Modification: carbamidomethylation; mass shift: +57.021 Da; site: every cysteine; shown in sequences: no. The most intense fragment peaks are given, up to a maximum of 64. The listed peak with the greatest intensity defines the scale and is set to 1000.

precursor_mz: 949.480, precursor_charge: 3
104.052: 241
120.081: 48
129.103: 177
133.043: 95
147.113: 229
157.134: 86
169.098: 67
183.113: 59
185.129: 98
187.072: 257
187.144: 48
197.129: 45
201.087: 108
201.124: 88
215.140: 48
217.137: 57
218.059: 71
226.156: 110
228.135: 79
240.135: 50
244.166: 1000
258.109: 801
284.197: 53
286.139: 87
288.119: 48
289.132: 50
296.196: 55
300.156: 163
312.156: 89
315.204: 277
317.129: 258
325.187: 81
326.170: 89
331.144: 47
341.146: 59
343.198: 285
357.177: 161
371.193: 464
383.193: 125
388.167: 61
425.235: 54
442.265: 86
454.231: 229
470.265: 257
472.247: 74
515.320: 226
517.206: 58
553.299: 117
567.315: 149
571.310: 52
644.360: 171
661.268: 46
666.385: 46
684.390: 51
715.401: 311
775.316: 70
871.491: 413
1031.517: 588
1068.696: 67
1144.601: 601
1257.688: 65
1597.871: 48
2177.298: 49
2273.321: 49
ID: ADALVTLTDSDELNMIICGVAESLAPK
Conf.: confident
Modifications: only the fixed ones | Chemical formula: C121H204N30O44S2 | Monoisotopic mass: 2845.4089 Da | Explained intensity: 83% | Bonds covered: 16 of 26 | From protein: Trk system potassium uptake protein TrkA (HMPREF9195_00210, A0AA87TFF7) | Protein positions: 66-92 | Precursor neutral mass: 2845.418 Da | Order not shown by the fragments: A1-D2, T8-M15, G19-V20, S23-L24
Fragment assignments:
- 104.052: imm(M)
- 129.103: y(1)-H2O+
- 133.043: imm(C(cam))
- 147.113: y(1)+
- 157.134: internal AL-CO
- 169.098: internal AP
- 183.113: internal VT-H2O
- 185.129: internal AL
- 187.072: b(2)+
- 187.144: internal TL-CO
- 197.129: internal TL-H2O
- 201.087: internal AE
- 201.124: internal VT
- 215.140: internal TL
- 218.059: internal CG
- 226.156: y(2)-H2O+
- 228.135: internal LN
- 244.166: y(2)+
- 258.109: b(3)+
- 284.197: internal ALV
- 288.119: internal AES
- 300.156: internal DAL
- 315.204: y(3)+
- 317.129: internal CGV
- 331.144: internal ICG
- 343.198: a(4)+
- 357.177: internal ELN
- 371.193: b(4)+
- 388.167: internal CGVA
- 442.265: a(5)+
- 470.265: b(5)+
- 515.320: y(5)+
- 553.299: b(6)-H2O+
- 571.310: b(6)+
- 644.360: y(6)+
- 666.385: b(7)-H2O+
- 684.390: b(7)+
- 715.401: y(7)+
- 871.491: y(9)+
- 1031.517: y(10)+
- 1144.601: y(11)+
- 1257.688: y(12)+

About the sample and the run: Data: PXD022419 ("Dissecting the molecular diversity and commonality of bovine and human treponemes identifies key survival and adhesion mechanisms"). Enzymatic digestion was performed using trypsin. Spectrometer: Q Exactive.